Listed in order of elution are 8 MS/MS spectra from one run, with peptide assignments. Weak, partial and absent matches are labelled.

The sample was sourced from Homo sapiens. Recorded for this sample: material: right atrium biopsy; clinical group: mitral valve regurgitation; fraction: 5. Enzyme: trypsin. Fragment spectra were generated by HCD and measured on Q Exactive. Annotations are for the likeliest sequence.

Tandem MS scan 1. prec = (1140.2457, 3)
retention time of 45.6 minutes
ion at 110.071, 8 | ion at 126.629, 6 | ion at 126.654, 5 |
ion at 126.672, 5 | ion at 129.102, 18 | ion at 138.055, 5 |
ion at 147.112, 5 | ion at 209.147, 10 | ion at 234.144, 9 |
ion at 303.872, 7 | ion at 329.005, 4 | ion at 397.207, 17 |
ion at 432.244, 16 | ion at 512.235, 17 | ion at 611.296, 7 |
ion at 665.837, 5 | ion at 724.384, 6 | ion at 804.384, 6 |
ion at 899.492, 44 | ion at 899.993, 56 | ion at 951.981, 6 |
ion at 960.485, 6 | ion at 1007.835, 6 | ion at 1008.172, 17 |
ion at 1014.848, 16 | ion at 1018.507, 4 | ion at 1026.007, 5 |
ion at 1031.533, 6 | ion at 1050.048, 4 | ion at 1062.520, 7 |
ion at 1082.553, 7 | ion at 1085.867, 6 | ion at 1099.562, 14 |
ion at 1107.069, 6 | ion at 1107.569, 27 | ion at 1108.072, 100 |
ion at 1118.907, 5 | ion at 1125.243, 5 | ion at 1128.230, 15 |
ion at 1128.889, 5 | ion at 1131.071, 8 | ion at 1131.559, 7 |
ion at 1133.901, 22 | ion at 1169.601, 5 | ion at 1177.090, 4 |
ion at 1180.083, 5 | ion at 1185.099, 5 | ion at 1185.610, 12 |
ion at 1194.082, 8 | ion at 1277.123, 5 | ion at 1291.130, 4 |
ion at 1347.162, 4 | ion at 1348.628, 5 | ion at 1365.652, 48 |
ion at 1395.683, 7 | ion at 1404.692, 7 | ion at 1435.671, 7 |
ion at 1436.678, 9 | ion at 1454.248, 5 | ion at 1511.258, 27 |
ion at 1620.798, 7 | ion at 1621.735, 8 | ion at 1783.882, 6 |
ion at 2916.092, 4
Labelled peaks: 147.112 [y1 +K], 234.144 [y2 +S], 397.207 [y3 +Y], 512.235 [y4 +D], 611.296 [y5 +V], 724.384 [y6 +L], 804.384 [b7], 960.485 [b8 +R], 1347.162 [b23^2+], 129.102 [y1-H2O], 951.981 [b16-NH3^2+], 1133.901 [precursor-NH3^3+], 110.071 [imm(H)]
Candidate: LFDANKDRFNHFSLTLNTNHGHILVDYSK isolated at M+2
Posterior probability: 85%
Runners-up: something unlisted, probability 15%
Intensity explained: 17%
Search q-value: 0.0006
Taxon: Homo sapiens
Order not shown by the fragments: L1-D7, F9-I23

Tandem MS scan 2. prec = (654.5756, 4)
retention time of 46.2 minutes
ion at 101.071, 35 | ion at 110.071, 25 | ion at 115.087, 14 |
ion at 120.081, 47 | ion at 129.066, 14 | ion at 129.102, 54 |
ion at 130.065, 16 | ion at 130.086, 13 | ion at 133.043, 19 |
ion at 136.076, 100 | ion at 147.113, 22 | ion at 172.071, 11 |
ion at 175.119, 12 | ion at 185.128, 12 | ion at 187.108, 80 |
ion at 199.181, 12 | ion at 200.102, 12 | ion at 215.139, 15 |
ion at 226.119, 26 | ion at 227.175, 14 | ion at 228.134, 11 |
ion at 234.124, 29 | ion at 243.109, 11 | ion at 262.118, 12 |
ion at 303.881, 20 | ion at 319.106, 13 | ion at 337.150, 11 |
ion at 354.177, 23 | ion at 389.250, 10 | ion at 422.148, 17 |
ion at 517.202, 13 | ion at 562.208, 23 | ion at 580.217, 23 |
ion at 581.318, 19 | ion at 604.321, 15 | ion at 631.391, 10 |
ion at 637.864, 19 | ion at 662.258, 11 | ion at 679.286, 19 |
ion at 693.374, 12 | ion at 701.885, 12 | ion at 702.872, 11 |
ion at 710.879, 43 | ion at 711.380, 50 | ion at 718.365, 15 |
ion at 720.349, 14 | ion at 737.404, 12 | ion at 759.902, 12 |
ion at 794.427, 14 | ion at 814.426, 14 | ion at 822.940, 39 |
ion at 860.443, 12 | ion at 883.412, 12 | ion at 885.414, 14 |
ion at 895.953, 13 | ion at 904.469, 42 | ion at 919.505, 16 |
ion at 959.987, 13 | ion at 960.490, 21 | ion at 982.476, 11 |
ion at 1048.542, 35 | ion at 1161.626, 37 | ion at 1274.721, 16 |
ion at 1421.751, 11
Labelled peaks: 147.113 [y1 +K], 389.250 [y3 +NK], 919.505 [y7], 1048.542 [y8 +E], 1161.626 [y9 +I], 581.318 [y9^2+], 1274.721 [y10 +I], 637.864 [y10^2+], 701.885 [y11^2+ +Q], 737.404 [y12^2+ +A], 794.427 [y13^2+ +N], 822.940 [y14^2+ +G], 904.469 [y15^2+ +Y], 262.118 [b2 +NF], 422.148 [b3 +C[+57.0215]], 580.217 [b5 +SA], 679.286 [b6 +V], 129.102 [y1-H2O], 130.086 [y1-NH3], 693.374 [y11-NH3^2+], 814.426 [y14-NH3^2+], 895.953 [y15-NH3^2+], 959.987 [y16-NH3^2+], 562.208 [b5-H2O], 662.258 [b6-NH3], 234.124 [a2], 172.071 [internal GN], 199.181 [internal II-CO], 200.102 [internal AQ], 227.175 [internal II], 228.134 [internal VQ], 243.109 [internal GNA], 319.106 [internal C[+57.0215]SA], 101.071 [imm(Q)], 120.081 [imm(F)], 133.043 [imm(C(cam))], 136.076 [imm(Y)], 960.490 [y16-NH3^2+ isotope]
Candidate: NFC[+57.0215]SAVQYGNAQIIEC[+57.0215]LKENKK isolated at M+1
Posterior probability: 99%
Runners-up: none
Intensity explained: 62%
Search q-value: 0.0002
Taxon: Homo sapiens
Order not shown by the fragments: N1-F2, S4-A5, C16-E19, N20-K21

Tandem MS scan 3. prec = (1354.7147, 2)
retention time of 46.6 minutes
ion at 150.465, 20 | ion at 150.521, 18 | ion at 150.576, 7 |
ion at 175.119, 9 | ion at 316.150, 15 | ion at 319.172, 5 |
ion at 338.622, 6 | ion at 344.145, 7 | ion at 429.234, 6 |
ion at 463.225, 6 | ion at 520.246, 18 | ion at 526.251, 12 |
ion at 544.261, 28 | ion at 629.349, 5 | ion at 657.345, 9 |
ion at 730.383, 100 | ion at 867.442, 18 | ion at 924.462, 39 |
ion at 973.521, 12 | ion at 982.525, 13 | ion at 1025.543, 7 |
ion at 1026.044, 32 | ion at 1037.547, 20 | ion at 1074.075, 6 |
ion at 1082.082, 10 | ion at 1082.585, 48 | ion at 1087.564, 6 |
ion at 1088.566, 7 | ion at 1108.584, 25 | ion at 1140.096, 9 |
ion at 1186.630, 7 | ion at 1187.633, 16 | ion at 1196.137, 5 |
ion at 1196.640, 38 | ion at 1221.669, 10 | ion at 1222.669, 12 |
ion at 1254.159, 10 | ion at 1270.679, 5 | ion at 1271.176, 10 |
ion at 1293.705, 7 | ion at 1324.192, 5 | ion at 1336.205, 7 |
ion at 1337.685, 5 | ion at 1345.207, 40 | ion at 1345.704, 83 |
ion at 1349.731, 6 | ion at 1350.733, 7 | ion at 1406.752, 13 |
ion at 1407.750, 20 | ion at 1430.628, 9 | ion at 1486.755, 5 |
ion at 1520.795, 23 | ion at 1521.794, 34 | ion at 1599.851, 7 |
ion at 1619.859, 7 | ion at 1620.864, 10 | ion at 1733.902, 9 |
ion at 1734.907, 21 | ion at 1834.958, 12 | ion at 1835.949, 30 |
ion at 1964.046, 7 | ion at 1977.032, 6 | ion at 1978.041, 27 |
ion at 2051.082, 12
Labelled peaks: 175.119 [y1 +R], 319.172 [y3 +GS], 463.225 [y5 +GS], 520.246 [y6 +G], 730.383 [y8 +PL], 867.442 [y9 +H], 924.462 [y10 +G], 1037.547 [y11 +L], 1108.584 [y12 +A], 1221.669 [y13 +I], 1349.731 [y15 +GA], 1406.752 [y16 +G], 1520.795 [y17 +N], 1619.859 [y18 +V], 1733.902 [y19 +N], 1834.958 [y20 +T], 1025.543 [y22^2+ +SK], 1082.082 [y23^2+ +I], 1196.137 [y25^2+ +LD], 316.150 [b3 +SLD], 429.234 [b4 +L], 544.261 [b5 +D], 657.345 [b6 +I], 973.521 [b9 +SKT], 1087.564 [b10 +N], 1186.630 [b11 +V], 1977.032 [b20], 1187.633 [y25-NH3^2+], 526.251 [b5-H2O], 629.349 [a6], 1345.207 [precursor-NH3^2+], 344.145 [internal DLD], 1026.044 [y22^2+ isotope], 1082.585 [y23^2+ isotope], 1088.566 [b10 isotope], 1196.640 [y25^2+ isotope], 1222.669 [y13 isotope], 1345.704 [precursor-NH3^2+ isotope], 1350.733 [y15 isotope], 1407.750 [y16 isotope], 1521.794 [y17 isotope], 1620.864 [y18 isotope], 1734.907 [y19 isotope], 1835.949 [y20 isotope], 1978.041 [b20 isotope]
Candidate: SLDLDISKTNVNGGAIALGHPLGGSGSR isolated at M+2
Posterior probability: 90%
Runners-up: SLDLDISKTNVN[+0.9840]GGAIALGHPLGGSGSR isolated at M+1, probability 10%
Intensity explained: 84%
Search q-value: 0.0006
Taxon: Homo sapiens
Order not shown by the fragments: S1-D3, S7-K8, G14-A15, P21-L22, G24-S25, G26-S27

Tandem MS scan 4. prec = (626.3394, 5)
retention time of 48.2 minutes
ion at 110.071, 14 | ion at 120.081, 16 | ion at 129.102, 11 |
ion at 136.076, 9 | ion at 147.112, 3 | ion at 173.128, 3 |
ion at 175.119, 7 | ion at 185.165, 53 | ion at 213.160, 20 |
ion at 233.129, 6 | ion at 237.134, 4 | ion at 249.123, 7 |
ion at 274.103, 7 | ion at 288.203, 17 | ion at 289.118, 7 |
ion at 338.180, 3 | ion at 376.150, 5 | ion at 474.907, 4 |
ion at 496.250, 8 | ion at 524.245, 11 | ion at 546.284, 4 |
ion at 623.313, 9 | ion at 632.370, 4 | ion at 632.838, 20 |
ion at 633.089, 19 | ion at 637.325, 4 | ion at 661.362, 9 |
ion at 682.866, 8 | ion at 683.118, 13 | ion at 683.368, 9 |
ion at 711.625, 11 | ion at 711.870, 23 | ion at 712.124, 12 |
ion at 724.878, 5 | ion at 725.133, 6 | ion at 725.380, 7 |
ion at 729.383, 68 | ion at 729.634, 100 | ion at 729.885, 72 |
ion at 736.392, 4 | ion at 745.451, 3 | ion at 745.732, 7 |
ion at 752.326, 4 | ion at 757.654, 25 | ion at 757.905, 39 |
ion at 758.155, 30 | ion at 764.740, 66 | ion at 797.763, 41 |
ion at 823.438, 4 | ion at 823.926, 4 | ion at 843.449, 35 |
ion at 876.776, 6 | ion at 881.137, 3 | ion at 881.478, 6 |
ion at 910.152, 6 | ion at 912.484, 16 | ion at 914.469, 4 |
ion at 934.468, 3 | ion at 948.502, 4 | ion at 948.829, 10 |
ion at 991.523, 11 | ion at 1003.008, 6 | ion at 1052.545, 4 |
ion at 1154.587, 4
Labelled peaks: 175.119 [y1 +R], 288.203 [y2 +L], 661.362 [y5 +PFE], 912.484 [y16^2+], 745.732 [y20^3+], 764.740 [y21^3+ +G], 797.763 [y22^3+ +V], 843.449 [y23^3+ +H], 881.137 [y24^3+ +L], 910.152 [y25^3+ +S], 948.502 [y26^3+ +D], 213.160 [b2 +VL], 736.392 [b7], 757.905 [y13-H2O^2+], 185.165 [a2], 274.103 [internal ADS], 338.180 [internal SLH], 110.071 [imm(H)], 120.081 [imm(F)], 881.478 [y24^3+ isotope], 948.829 [y26^3+ isotope]
Candidate: VLADSLHVGPSARPPPSLSLREGEPFELR isolated at M+1
Posterior probability: 90%
Runners-up: none
Intensity explained: 40%
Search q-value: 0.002
Taxon: Homo sapiens
Order not shown by the fragments: V1-L2, P10-R13, P14-E24, P25-E27

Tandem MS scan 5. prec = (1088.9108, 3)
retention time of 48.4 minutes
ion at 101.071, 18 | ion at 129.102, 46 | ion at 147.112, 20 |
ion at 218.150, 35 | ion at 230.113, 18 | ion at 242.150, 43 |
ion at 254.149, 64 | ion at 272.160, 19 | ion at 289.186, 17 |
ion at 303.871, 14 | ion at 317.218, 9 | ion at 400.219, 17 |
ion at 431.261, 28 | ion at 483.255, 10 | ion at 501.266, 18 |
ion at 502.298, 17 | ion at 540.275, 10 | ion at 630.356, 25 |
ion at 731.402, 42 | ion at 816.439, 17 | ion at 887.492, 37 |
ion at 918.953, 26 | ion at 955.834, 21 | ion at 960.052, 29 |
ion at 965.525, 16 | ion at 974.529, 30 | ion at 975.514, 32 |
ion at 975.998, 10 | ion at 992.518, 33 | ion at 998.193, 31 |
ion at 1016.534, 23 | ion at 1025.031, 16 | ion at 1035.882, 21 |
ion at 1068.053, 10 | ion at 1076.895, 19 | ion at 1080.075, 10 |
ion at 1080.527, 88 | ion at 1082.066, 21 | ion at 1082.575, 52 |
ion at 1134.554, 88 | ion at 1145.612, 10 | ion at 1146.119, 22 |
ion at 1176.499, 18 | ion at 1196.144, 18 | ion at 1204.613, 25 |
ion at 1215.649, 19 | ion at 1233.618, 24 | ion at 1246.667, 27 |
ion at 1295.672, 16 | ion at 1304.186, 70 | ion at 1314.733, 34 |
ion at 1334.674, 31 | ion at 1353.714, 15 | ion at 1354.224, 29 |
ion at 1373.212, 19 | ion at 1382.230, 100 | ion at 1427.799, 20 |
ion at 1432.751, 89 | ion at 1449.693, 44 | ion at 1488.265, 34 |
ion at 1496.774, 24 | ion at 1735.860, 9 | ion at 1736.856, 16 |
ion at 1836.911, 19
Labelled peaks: 147.112 [y1 +K], 218.150 [y2 +A], 317.218 [y3 +V], 431.261 [y4 +N], 502.298 [y5 +A], 630.356 [y7 +GA], 731.402 [y8 +T], 887.492 [y10 +GV], 974.529 [y11 +S], 1134.554 [y12 +C[+57.0215]], 1233.618 [y13 +V], 1334.674 [y14 +T], 1449.693 [y15 +D], 1735.860 [y18 +GTK], 1836.911 [y19 +T], 918.953 [y19^2+], 1025.031 [y21^2+ +VL], 1196.144 [y24^2+ +TKI], 1246.667 [y25^2+ +T], 1304.186 [y26^2+ +D], 1353.714 [y27^2+ +V], 1382.230 [y28^2+ +G], 1432.751 [y29^2+ +T], 1496.774 [y30^2+ +Q], 998.193 [y30^3+], 1035.882 [y31^3+ +I], 272.160 [b3 +GTI], 400.219 [b4 +Q], 501.266 [b5 +T], 1215.649 [b12], 1314.733 [b13 +V], 1427.799 [b14 +L], 965.525 [b19^2+], 1145.612 [b22^2+ +TVC[+57.0215]], 129.102 [y1-H2O], 1295.672 [y26-NH3^2+], 1488.265 [y30-NH3^2+], 254.149 [b3-H2O], 483.255 [b5-H2O], 540.275 [b6-H2O], 1373.212 [b28-NH3^2+], 1082.575 [precursor-H2O^3+], 230.113 [internal QT], 242.150 [internal IQ], 101.071 [imm(Q)], 1146.119 [b22^2+ isotope], 1354.224 [y27^2+ isotope], 1736.856 [y18 isotope]
Candidate: GTIQTGVDTTKIVLTGTKDTVC[+57.0215]SGVTGAANVAK isolated at M+1
Posterior probability: 99%
Runners-up: none
Intensity explained: 79%
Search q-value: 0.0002
Taxon: Homo sapiens
Order not shown by the fragments: G1-T2, T10-I12, G16-K18, G24-V25, G27-A28

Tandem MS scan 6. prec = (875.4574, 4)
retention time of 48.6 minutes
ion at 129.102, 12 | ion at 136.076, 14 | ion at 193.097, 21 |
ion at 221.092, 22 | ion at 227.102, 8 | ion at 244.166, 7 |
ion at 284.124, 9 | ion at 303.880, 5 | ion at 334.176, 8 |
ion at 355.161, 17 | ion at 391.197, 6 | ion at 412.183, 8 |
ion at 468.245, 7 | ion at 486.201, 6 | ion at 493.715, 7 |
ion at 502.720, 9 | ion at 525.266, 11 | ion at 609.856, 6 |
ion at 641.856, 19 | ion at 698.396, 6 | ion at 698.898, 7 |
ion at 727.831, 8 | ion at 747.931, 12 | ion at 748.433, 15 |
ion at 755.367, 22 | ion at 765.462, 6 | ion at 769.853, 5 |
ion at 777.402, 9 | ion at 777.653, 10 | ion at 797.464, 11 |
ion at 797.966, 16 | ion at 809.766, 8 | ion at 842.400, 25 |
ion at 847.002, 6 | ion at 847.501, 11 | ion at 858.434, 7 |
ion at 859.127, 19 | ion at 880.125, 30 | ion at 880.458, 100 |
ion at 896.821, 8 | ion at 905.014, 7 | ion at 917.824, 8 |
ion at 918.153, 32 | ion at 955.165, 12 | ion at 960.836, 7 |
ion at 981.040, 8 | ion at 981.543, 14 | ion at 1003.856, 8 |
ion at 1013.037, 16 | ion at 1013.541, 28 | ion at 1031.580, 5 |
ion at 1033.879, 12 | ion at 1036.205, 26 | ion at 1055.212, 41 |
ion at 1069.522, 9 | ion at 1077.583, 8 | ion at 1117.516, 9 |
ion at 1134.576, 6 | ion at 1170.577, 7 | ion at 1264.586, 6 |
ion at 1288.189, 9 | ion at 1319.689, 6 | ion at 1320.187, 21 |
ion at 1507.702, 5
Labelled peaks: 641.856 [y12^2+], 698.396 [y13^2+ +I], 747.931 [y14^2+ +V], 797.464 [y15^2+ +V], 847.002 [y16^2+ +V], 1013.037 [y19^2+ +GC[+57.0215]D], 1319.689 [y24^2+], 880.125 [y24^3+], 917.824 [y25^3+ +L], 221.092 [b2 +GY], 334.176 [b3 +L], 391.197 [b4 +G], 858.434 [b8], 609.856 [y12-CH4SO^2+], 765.462 [y15-CH4SO^2+], 981.040 [y19-CH4SO^2+], 193.097 [a2], 284.124 [internal GPE], 355.161 [internal PEQ], 412.183 [internal GPEQ], 468.245 [internal PEQL], 486.201 [internal LPDC[+57.0215]], 136.076 [imm(Y)], 698.898 [y13^2+ isotope], 748.433 [y14^2+ isotope], 797.966 [y15^2+ isotope], 847.501 [y16^2+ isotope], 880.458 [y24^3+ isotope], 918.153 [y25^3+ isotope], 981.543 [y19-CH4SO^2+ isotope], 1013.541 [y19^2+ isotope], 1320.187 [y24^2+ isotope]
Candidate: GYLGPEQLPDC[+57.0215]LKGC[+57.0215]DVVVIPAGVPRKPGM[+15.9949]TR isolated at M+3
Posterior probability: 50%
Runners-up: GYLGPEQLPDC[+57.0215]LKGC[+57.0215]DVVVIPAGVPRKP[+15.9949]GMTR isolated at M+3, probability 35%; something unlisted, probability 15%
Taxon: Homo sapiens

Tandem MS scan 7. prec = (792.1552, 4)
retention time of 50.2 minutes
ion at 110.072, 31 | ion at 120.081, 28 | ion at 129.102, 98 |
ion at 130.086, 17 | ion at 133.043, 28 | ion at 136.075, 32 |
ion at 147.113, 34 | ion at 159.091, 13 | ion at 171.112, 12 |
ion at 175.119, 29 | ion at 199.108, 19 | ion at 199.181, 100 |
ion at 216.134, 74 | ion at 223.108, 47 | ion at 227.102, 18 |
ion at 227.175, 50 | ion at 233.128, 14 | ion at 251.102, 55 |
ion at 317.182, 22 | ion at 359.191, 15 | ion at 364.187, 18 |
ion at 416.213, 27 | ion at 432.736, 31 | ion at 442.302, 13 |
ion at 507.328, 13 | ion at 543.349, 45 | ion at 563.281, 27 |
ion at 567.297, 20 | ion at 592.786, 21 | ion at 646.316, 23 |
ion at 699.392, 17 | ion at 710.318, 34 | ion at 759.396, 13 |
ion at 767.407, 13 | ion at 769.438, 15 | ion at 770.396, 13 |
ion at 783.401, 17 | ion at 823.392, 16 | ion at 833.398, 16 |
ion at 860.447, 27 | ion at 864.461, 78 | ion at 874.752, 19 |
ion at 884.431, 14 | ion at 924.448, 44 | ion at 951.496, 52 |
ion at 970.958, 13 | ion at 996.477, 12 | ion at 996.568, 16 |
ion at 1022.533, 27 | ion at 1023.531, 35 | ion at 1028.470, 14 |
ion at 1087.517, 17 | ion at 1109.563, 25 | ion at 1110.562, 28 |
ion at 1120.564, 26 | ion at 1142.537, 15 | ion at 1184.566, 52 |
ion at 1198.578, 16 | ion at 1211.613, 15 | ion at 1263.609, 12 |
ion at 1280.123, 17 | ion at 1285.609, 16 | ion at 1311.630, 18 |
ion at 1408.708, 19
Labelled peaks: 147.113 [y1 +K], 359.191 [y3 +PD], 416.213 [y4 +G], 563.281 [y5 +F], 710.318 [y6 +M[+15.9949]], 823.392 [y7 +I], 924.448 [y8 +T], 1087.517 [y9 +Y], 1184.566 [y10 +P], 592.786 [y10^2+], 1285.609 [y11 +T], 833.398 [y14^2+ +HDK], 970.958 [y16^2+ +QF], 1028.470 [y17^2+ +D], 1198.578 [y20^2+ +LNL], 1311.630 [y22^2+ +PE], 874.752 [y22^3+], 227.175 [b2 +LL], 442.302 [b4 +SK], 543.349 [b5 +T], 769.438 [b7 +PE], 996.568 [b9 +LN], 129.102 [y1-H2O], 130.086 [y1-NH3], 646.316 [y6-CH4SO], 860.447 [y8-CH4SO], 1120.564 [y10-CH4SO], 996.477 [y17-CH4SO^2+], 199.181 [a2], 171.112 [internal TP-CO], 199.108 [internal TP], 216.134 [internal SK], 227.102 [internal PE], 317.182 [internal SKT], 110.072 [imm(H)], 120.081 [imm(F)], 136.075 [imm(Y)]
Candidate: LLSKTPELNLDQFHDKTPYTIM[+15.9949]FGPDK isolated at M+1
Posterior probability: 99%
Runners-up: none
Intensity explained: 61%
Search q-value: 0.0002
Taxon: Homo sapiens
Order not shown by the fragments: S3-K4, P6-E7, L8-N9, Q12-F13, H14-K16, P25-D26

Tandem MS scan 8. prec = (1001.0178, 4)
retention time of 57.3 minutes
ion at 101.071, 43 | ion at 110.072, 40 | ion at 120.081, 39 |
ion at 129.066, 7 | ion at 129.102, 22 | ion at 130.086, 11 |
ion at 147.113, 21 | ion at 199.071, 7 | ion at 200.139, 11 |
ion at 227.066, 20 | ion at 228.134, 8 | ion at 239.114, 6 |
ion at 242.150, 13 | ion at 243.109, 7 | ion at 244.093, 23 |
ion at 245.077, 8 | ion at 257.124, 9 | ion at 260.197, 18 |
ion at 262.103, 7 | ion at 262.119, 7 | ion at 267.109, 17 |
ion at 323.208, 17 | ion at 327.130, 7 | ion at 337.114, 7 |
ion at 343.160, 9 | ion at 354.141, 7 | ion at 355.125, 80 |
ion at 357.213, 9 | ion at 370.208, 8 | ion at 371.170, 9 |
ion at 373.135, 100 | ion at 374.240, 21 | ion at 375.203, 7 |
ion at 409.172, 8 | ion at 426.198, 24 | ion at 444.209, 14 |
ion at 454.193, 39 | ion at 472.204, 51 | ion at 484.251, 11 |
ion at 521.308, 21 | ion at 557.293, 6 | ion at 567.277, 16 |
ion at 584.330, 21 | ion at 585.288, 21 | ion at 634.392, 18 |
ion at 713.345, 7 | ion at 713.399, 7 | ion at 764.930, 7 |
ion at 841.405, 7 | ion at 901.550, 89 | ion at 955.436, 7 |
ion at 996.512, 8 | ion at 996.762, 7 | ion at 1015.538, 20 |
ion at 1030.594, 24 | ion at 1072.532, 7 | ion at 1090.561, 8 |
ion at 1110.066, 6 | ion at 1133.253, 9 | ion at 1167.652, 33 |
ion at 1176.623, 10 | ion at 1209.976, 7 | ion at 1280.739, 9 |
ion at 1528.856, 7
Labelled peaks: 147.113 [y1 +K], 260.197 [y2 +L], 374.240 [y3 +N], 521.308 [y4 +F], 634.392 [y5 +L], 901.550 [y8 +PAV], 1030.594 [y9 +E], 1167.652 [y10 +H], 584.330 [y10^2+], 1280.739 [y11 +L], 1528.856 [y13 +TF], 764.930 [y13^2+], 1110.066 [y19^2+], 1015.538 [y26^3+], 1176.623 [y30^3+], 245.077 [b2 +ED], 373.135 [b3 +Q], 472.204 [b4 +V], 585.288 [b5 +L], 713.345 [b6 +Q], 841.405 [b7 +Q], 129.102 [y1-H2O], 130.086 [y1-NH3], 357.213 [y3-NH3], 227.066 [b2-H2O], 355.125 [b3-H2O], 454.193 [b4-H2O], 567.277 [b5-H2O], 444.209 [a4], 557.293 [a5], 200.139 [internal QV-CO], 228.134 [internal QV], 239.114 [internal HE-CO], 242.150 [internal LQ], 243.109 [internal QN], 244.093 [internal DQ], 257.124 [internal QQ], 262.119 [internal FN], 267.109 [internal HE], 323.208 [internal PPK], 343.160 [internal DQV], 370.208 [internal LQQ], 371.170 [internal QQN], 375.203 [internal LFN], 484.251 [internal LQQN], 713.399 [internal PPKFDK], 101.071 [imm(Q)], 110.072 [imm(H)], 120.081 [imm(F)]
Candidate: EDQVLQQNPPKFDKIEDMAMLTFLHEPAVLFNLK isolated at M+2
Posterior probability: 99%
Runners-up: none
Intensity explained: 89%
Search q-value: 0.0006
Taxon: Homo sapiens
Order not shown by the fragments: E1-D2, P9-I15, E16-L21, T22-F23, P27-V29